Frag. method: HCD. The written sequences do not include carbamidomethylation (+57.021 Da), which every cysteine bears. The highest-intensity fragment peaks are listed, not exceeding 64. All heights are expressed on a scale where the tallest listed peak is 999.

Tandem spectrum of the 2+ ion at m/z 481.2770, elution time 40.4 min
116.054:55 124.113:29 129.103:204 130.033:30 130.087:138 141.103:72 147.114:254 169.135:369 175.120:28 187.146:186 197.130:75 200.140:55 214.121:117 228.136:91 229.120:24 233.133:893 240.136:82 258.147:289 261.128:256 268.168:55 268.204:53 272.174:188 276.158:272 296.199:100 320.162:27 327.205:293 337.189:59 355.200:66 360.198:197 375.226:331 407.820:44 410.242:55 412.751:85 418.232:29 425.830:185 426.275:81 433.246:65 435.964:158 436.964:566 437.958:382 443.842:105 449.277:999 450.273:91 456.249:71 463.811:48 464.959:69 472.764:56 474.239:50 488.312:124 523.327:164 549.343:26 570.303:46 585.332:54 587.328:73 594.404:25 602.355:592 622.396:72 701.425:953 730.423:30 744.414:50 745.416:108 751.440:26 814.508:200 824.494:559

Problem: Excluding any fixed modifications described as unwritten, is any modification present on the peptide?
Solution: Yes; oxidation on M1.

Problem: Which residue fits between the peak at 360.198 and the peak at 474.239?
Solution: The gap equals 114.041 and corresponds to asparagine (N), which has a residue mass of 114.043.

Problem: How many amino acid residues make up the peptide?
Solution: Residues: 8.

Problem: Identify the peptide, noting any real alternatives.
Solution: M[+15.9949]LVNIVEK
Probability: 0.99

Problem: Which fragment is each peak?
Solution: {"precursor-CH4SO 2+": 449.28, "y6": 701.43, "a2": 233.13, "y5": 602.36, "y3": 375.23, "int LVN": 327.21, "y2-H2O": 258.15, "y2": 276.16, "b2": 261.13, "y1": 147.11, "y1-H2O": 129.10, "y7": 814.51, "b3": 360.20, "b5-CH4SO": 523.33, "y1-NH3": 130.09, "y4": 488.31, "int VN": 214.12, "b3-CH4SO": 296.20, "int NI": 228.14, "int VNIV": 426.28, "b2-CH4SO": 197.13, "b5": 587.33, "b6-CH4SO": 622.40, "int NIVE": 456.25, "precursor-NH3 2+": 472.76, "b4-CH4SO": 410.24, "int NI-CO": 200.14, "y5-NH3": 585.33, "b4": 474.24, "b5-NH3": 570.30, "b7-CH4SO": 751.44, "int VE": 229.12}